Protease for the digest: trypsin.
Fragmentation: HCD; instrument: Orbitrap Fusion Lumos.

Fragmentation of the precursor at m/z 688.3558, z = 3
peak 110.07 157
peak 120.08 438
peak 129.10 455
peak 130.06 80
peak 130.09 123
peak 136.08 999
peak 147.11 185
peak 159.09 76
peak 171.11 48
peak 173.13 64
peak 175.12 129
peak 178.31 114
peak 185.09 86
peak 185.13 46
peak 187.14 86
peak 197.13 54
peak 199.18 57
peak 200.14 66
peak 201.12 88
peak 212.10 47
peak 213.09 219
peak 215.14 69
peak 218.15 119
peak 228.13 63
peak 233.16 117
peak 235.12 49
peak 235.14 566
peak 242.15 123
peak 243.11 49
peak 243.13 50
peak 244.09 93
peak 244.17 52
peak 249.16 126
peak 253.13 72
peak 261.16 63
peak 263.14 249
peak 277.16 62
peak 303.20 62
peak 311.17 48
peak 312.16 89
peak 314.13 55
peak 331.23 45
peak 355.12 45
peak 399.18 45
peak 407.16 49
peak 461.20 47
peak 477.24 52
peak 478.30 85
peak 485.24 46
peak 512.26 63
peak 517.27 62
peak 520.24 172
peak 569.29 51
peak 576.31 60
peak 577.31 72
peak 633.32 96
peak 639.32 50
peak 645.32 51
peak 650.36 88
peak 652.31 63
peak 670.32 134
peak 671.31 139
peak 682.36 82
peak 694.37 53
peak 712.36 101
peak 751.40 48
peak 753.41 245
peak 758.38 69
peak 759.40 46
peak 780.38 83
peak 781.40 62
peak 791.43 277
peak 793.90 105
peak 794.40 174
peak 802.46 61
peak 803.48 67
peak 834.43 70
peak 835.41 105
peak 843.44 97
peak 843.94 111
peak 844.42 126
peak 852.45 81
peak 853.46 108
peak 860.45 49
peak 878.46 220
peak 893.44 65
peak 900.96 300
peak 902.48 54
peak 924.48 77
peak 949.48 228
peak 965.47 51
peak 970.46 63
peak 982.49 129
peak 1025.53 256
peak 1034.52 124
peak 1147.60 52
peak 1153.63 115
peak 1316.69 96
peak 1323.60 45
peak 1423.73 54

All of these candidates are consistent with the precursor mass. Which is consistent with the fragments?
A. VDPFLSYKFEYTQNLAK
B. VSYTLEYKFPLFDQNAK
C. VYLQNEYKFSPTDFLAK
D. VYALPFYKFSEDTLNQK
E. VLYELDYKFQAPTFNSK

C

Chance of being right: 99%
Ions assigned:
120.08  immonium F
129.10  y1-H2O
130.09  y1-NH3
136.08  immonium Y
147.11  y1
185.09  SP internal
185.13  LA internal
200.14  y2-H2O
201.12  y2-NH3
218.15  y2
233.16  FL-CO internal
235.14  a2
242.15  LQ internal
243.11  QN internal
244.09  NE internal
249.16  YL-CO internal
261.16  FL internal
263.14  b2
277.16  YL internal
314.13  PTD internal
331.23  y3
407.16  NEY internal
461.20  PTDF internal
478.30  y4
485.24  LQNE internal
577.31  y10(2+)
694.37  y6
780.38  y13(2+)
791.43  y7
835.41  y14-H2O(2+)
844.42  y14(2+)
860.45  y8-H2O
878.46  y8
900.96  y15(2+)
982.49  y16(2+)
1025.53  y9
1153.63  y10
1316.69  y11